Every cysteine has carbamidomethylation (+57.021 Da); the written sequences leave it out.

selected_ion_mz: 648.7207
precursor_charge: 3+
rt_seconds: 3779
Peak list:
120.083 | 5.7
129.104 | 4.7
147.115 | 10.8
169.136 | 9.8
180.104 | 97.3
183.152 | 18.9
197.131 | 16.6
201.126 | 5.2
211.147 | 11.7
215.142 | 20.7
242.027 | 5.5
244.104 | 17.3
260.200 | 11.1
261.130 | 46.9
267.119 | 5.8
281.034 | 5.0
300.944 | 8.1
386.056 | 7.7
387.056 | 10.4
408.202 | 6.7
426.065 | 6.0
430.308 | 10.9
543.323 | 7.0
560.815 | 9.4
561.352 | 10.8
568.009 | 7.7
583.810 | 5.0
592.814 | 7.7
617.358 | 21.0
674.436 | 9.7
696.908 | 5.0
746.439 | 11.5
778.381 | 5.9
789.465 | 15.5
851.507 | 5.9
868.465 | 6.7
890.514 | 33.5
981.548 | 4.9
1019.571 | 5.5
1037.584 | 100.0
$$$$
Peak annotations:
147.115 y1
543.323 y5
868.465 y8
981.548 y9
696.908 y13^2
746.439 y14^2
851.507 y16^2
568.009 y16^3
129.104 y1-H2O
890.514 b17-H2O^2
215.142 a2
Best hit: EIPIVGILQLTSHPALDK
Est. probability: 0.90
PTMs: none
Calculated mass: 1943.1092 Da
Share of listed intensity explained: 19%
Backbone bonds with an ion: 7 of 17
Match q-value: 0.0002
Source protein: ABC transporter substrate-binding protein (CKN69_10075, A0A5F0MBX2)
Protein's organism: Carnobacterium divergens
Measured neutral mass: 1943.140 Da
Residues the ladder does not order: E1-I2, P3-I4, G6-Q9, T11-H13, P14-D17

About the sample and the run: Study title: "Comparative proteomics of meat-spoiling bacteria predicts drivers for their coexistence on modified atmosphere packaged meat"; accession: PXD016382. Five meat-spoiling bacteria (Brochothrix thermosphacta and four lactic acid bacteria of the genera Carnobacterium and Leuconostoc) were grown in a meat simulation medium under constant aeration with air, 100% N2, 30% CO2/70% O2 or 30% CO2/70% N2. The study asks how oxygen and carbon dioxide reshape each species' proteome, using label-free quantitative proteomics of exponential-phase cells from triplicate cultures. The peptides come from proteins digested with trypsin. Fragment spectra were generated by HCD and measured on Q Exactive HF-X.